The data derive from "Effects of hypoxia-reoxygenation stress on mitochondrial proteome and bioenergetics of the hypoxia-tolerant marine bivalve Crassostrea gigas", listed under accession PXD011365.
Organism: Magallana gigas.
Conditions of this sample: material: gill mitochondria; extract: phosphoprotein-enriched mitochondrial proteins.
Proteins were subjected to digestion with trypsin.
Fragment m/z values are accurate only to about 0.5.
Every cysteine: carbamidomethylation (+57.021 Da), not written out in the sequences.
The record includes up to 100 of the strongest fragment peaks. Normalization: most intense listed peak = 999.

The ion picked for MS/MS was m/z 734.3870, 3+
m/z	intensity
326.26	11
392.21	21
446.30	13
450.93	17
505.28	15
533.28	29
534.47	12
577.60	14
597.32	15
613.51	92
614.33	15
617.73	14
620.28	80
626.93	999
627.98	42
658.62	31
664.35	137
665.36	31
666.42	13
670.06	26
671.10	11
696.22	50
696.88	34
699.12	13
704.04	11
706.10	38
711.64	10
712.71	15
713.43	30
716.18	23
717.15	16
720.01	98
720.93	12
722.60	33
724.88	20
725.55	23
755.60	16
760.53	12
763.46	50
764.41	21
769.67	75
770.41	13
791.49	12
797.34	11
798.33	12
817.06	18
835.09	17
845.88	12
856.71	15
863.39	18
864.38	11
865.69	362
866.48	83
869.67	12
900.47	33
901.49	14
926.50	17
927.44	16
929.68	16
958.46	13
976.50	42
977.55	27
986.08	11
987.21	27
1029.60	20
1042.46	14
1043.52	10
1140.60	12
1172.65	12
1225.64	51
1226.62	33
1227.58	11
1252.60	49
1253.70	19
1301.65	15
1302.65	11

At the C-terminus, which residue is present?
The residue is arginine (R).

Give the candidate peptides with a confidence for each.
* DLDKPFFLPVEHVMSITGR, very strong, 99%

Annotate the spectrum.
533.28 [y5], 664.35 [y6], 763.46 [y7], 900.47 [y8], 1225.64 [y11], 613.51 [y11++], 670.06 [y12++], 865.69 [y15++], 620.28 [y16+++], 987.21 [y17++], 976.50 [b8], 720.01 [b12++], 769.67 [b13++], 534.47 [y5 isotope], 665.36 [y6 isotope], 764.41 [y7 isotope], 901.49 [y8 isotope], 977.55 [b8 isotope], 1226.62 [y11 isotope]

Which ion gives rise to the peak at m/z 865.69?
m/z 865.69, ion y15++, the last 15 residues (PFFLPVEHVMSITGR), charge 2+.